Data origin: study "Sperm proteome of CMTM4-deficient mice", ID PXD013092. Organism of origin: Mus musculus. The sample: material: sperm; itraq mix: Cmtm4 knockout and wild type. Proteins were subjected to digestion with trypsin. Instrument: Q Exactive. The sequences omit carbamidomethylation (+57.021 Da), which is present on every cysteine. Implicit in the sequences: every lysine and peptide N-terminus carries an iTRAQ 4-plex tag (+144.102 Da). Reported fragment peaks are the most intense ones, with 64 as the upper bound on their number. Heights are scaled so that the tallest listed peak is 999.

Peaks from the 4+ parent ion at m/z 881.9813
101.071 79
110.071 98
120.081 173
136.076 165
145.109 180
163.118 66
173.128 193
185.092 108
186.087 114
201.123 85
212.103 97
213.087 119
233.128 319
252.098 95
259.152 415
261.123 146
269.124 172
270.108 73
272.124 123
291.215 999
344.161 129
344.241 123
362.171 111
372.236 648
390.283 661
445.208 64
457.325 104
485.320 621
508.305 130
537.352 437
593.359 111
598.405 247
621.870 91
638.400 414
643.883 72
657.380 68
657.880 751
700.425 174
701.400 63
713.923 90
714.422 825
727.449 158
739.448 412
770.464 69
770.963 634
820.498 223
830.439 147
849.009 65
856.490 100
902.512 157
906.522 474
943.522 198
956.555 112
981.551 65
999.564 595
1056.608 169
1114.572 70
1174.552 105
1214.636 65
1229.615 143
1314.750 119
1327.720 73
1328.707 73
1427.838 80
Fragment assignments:
291.215: y1
390.283: y2
537.352: y3
638.400: y4
739.448: y5
902.512: y6
999.564: y7
1229.615: y9
259.152: b1
372.236: b2
485.320: b3
598.405: b4
727.449: b5
856.490: b6
593.359: b8^2+
1314.750: b9
657.880: b9^2+
1427.838: b10
714.422: b10^2+
770.963: b11^2+
820.498: b12^2+
849.009: b13^2+
906.522: b14^2+
981.551: y7-H2O
344.241: a2
457.325: a3
173.128: int(TV-CO)
185.092: int(DP-CO)
186.087: int(GQ)
201.123: int(TV)
213.087: int(DP)
233.128: int(PY-CO)
261.123: int(PY)
272.124: int(VGD)
344.161: int(PYT-H2O)
362.171: int(PYT)
101.071: Q immonium
120.081: F immonium
136.076: Y immonium
145.109: whole tag
Potential peptides:
1. NIILEEGKEILVGDVGQTVDDPYTTFVK (99%)
Precursor mass error: -1.9 ppm
Explained intensity: 83%
Species: Mus musculus
Stretches of unproven order: G7-K8, V15-V19